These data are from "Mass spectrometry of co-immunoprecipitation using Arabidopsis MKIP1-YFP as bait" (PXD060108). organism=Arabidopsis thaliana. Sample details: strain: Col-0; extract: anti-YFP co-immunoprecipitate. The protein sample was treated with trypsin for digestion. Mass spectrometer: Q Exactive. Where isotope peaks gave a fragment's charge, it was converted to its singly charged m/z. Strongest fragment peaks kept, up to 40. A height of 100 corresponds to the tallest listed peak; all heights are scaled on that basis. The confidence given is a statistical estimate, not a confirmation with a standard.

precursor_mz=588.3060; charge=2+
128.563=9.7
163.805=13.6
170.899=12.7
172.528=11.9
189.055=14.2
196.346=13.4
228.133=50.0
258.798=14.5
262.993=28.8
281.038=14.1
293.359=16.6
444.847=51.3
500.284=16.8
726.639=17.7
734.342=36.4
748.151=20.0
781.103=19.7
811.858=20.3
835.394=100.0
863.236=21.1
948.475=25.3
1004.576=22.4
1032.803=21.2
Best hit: LNLTSAHEYK
Assignment confidence: very likely
Other candidates: none
Monoisotopic mass: 1174.5982 Da; Matched intensity: 37%; Cleavages seen: 3 of 9; Order not shown by the fragments: L1-N2, S5-K10
Assigned peaks:
734.342,y_6
835.394,y_7
948.475,y_8
228.133,b_2